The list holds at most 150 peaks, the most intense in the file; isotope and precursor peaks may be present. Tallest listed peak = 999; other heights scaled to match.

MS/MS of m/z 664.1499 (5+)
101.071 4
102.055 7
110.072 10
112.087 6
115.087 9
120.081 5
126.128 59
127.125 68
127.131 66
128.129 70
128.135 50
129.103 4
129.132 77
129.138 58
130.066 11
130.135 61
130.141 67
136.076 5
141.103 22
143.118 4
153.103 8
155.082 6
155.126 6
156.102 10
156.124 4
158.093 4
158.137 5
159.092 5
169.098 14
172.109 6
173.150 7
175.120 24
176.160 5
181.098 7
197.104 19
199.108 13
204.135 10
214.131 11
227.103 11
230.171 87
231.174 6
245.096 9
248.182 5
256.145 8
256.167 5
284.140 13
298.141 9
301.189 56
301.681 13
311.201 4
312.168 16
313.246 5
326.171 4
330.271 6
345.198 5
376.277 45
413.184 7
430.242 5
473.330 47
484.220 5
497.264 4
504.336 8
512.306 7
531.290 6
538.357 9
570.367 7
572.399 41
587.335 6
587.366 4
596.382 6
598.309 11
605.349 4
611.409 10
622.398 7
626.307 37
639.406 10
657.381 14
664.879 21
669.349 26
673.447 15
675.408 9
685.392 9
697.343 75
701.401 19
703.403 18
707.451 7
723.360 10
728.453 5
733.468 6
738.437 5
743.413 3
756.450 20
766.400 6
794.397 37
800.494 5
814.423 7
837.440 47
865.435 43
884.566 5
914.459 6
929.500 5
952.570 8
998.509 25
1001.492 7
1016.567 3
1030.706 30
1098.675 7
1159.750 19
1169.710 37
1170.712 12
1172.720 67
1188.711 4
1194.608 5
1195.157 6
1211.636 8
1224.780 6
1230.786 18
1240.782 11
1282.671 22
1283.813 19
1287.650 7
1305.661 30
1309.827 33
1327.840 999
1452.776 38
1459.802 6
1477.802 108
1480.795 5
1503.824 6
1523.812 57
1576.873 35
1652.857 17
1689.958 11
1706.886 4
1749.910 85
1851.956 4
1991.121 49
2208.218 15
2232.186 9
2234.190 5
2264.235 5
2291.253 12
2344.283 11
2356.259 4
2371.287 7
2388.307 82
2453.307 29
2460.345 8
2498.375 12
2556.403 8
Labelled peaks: 102.055 -> imm(E) | 112.087 -> imm(R-NH3) | 126.128 -> reporter | 127.125 -> reporter | 127.131 -> reporter | 128.129 -> reporter | 128.135 -> reporter | 129.132 -> reporter | 129.138 -> reporter | 130.135 -> reporter | 130.141 -> reporter | 158.093 -> y1-NH3 | 159.092 -> imm(W) | 175.120 -> y1 | 197.104 -> b2-NH3 | 214.131 -> b2 | 230.171 -> whole tag | 231.174 -> whole tag M+1 | 312.168 -> y3-NH3 | 430.242 -> y4 | 497.264 -> b4 | 531.290 -> y5 | 598.309 -> a5 | 626.307 -> b5 | 669.349 -> a6 | 697.343 -> b6 | 766.400 -> a7 | 794.397 -> b7 | 814.423 -> y7 | 837.440 -> a8 | 865.435 -> b8 | 998.509 -> y9 | 1194.608 -> y11-NH3 | 1211.636 -> y11 | 1282.671 -> y12 | 1452.776 -> y14 | 1503.824 -> b12-CH4SO | 1523.812 -> y15 | 1652.857 -> y16 | 1749.910 -> y17 | 2208.218 -> y19 | 2291.253 -> y20-CH4SO | 2388.307 -> y21-CH4SO | 2556.403 -> y23-CH4SO
ID: GRPWEAPAPM(+15.99)K(+229.16)TPEAGLAGRPSPWTTPGR, leaning / GRPWEAPAP(+15.99)MK(+229.16)TPEAGLAGRPSPWTTPGR, doubtful
Protein match: Filamin-binding LIM protein 1 (FBLIM1, Q8WUP2)
Organism: Homo sapiens

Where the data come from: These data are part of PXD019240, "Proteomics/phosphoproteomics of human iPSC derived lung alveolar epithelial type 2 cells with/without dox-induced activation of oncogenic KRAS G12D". Sample species: Homo sapiens. Enzyme used for proteolysis: trypsin. The instrument was Q Exactive HF-X. The software merged each recognised isotope cluster into one peak at charge 1.